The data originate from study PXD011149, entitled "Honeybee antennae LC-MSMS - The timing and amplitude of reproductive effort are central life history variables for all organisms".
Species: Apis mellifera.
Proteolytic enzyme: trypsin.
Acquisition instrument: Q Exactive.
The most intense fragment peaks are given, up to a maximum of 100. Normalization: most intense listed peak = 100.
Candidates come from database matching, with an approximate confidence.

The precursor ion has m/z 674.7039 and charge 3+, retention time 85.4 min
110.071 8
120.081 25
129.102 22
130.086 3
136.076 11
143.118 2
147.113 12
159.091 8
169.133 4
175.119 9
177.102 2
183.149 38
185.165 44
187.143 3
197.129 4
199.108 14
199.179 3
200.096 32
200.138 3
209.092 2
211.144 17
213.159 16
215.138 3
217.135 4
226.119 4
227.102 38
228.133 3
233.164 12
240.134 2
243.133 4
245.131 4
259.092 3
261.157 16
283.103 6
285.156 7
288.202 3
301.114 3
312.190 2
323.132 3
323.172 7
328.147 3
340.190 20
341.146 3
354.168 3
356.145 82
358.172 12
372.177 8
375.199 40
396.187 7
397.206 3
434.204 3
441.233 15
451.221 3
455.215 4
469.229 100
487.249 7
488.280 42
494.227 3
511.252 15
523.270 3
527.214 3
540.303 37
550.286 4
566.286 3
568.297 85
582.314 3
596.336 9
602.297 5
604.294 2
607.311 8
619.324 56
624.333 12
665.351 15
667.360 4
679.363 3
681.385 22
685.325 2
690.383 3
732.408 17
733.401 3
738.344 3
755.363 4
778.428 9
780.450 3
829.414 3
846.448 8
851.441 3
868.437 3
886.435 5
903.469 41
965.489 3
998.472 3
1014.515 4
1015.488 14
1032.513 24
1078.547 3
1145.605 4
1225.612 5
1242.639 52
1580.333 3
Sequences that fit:
- IVPEELVPLEGNLMINNK, probability 0.99
Calculated monoisotopic mass: 2021.0867 Da
Mass error: +1.6 ppm
Share of listed intensity explained: 78%
Bond coverage: 14 of 17
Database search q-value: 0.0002
Protein's organism: Apis mellifera
Stretches of unproven order: I1-V2, P3-E5
Peak assignments:
129.102: y1-H2O
130.086: y1-NH3
147.113: y1
169.133: internal VP-CO
183.149: internal PL-CO
185.165: a2
197.129: internal VP
199.108: internal PE-CO
200.138: internal NL-CO
209.092: internal PE-H2O
211.144: internal PL
213.159: b2
215.138: internal EL-CO
217.135: internal LM-CO
227.102: internal PE
228.133: internal NL
243.133: internal EL
245.131: internal LM
259.092: internal EE
261.157: y2
283.103: internal EGN-H2O
285.156: internal GNL
301.114: internal EGN
354.168: internal EEL-H2O
356.145: internal PEE
358.172: y3-NH3
372.177: internal EEL
375.199: y3
397.206: internal PLEG
455.215: internal VPEE
469.229: internal PEEL
488.280: y4
511.252: internal PLEGN
540.303: a5
550.286: b5-H2O
568.297: b5
602.297: y5-NH3
619.324: y5
624.333: internal PLEGNL
665.351: internal PEELVP
681.385: b6
732.408: y6
780.450: b7
829.414: y7-NH3
846.448: y7
886.435: y8-NH3
903.469: y8
1014.515: y9-H2O
1015.488: y9-NH3
1032.513: y9
1145.605: y10
1225.612: y11-NH3
1242.639: y11